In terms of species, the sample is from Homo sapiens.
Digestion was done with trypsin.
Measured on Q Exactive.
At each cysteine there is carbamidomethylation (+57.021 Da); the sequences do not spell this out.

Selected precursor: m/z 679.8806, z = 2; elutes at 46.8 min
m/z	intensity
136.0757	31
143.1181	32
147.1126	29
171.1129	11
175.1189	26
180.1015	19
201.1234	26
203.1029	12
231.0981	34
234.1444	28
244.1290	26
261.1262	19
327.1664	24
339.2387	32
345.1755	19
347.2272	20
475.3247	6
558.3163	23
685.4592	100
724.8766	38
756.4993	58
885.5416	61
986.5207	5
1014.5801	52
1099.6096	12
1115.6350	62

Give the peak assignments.
147.1126 -> y1, 201.1234 -> internal VT, 203.1029 -> internal TE-CO, 231.0981 -> internal TE, 234.1444 -> y2, 244.1290 -> b3, 327.1664 -> b4-H2O, 339.2387 -> internal PLK, 345.1755 -> b4, 347.2272 -> y3, 475.3247 -> y4, 558.3163 -> y10²⁺, 685.4592 -> y6, 756.4993 -> y7, 885.5416 -> y8, 1014.5801 -> y9, 1115.6350 -> y10

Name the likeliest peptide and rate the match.
SGVTEEAPLKLSK
Match confidence: 0.99
Close rivals: none

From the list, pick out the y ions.
y1, y2, y3, y4, y6, y7, y8, y9 and y10.

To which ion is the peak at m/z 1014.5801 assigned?
m/z 1014.5801 is y9: the last 9 residues (EEAPLKLSK), charge 1+.

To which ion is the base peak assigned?
What appears at m/z 685.4592 is y6, namely the last 6 residues (PLKLSK), charge 1+.

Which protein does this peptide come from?
Alpha-1-antitrypsin (SERPINA1, P01009), residues 343 to 355.